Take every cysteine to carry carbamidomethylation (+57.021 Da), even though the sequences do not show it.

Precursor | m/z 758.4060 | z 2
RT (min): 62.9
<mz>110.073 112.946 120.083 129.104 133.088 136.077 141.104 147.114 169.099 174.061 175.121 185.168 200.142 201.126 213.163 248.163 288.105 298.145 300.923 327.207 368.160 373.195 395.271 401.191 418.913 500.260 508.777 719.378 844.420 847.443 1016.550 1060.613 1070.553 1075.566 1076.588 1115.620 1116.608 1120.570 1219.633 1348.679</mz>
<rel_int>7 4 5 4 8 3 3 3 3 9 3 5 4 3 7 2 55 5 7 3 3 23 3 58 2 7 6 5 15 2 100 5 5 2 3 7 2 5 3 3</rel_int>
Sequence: (ac)-MNLVPTVIEQSSR (near certain)
PTMs: acetylation on the N-terminus
Theoretical neutral mass: 1514.7763 Da
Precursor error: +14.0 ppm
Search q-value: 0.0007
Fragment annotation: b1 at 174.061, y1 at 175.121, LV-CO internal at 185.168, TV internal at 201.126, LV internal at 213.163, b2 at 288.105, NLV internal at 327.207, a3 at 373.195, b3 at 401.191, b4 at 500.260, y9²⁺ at 508.777, y6 at 719.378, y9 at 1016.550, y10 at 1115.620

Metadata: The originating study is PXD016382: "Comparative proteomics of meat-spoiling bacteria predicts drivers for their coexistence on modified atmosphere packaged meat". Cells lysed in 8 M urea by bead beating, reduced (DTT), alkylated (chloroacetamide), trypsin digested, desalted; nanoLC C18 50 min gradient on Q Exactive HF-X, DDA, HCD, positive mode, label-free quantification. Sample details: material: bacterial cells; medium: meat simulation medium; time: exponential growth phase. The digest was prepared with trypsin. Setup: Q Exactive HF-X, HCD.